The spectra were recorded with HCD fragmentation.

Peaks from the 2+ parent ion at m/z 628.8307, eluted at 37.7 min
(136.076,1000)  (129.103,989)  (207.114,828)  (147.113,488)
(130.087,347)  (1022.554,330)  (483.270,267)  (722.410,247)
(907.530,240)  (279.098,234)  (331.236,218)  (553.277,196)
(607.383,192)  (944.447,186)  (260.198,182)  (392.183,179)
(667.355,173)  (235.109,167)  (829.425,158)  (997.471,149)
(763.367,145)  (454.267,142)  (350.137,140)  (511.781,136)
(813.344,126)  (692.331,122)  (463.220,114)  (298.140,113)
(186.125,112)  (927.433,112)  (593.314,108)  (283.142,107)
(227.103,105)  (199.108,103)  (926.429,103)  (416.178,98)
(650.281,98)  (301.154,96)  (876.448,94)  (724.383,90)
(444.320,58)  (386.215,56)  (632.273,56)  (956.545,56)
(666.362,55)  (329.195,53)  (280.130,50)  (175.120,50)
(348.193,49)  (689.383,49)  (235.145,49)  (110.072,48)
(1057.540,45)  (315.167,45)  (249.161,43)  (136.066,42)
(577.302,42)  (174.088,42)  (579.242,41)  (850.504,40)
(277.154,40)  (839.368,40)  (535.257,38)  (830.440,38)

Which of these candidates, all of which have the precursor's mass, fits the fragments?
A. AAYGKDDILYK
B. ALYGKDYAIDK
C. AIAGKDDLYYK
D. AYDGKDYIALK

Answer: D

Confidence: very strong, 99%
Peak annotations: y1-H2O (129.103); y1-NH3 (130.087); Y immonium (136.076); y1 (147.113); internal GK (186.125); a2 (207.114); b2 (235.109); internal YI-CO (249.161); y2 (260.198); internal YI (277.154); internal YD (279.098); internal DGK (301.154); y3 (331.236); internal YIA (348.193); b3 (350.137); internal DYI (392.183); internal DGKD (416.178); y4 (444.320); y8++ (454.267); internal DYIA (463.220); y9++ (511.781); b5 (535.257); y10++ (593.314); y5 (607.383); b6-H2O (632.273); b6 (650.281); y6 (722.410); b7 (813.344); y7 (850.504); y8 (907.530); b8 (926.429); b8 isotope (927.433); b9 (997.471); y9 (1022.554)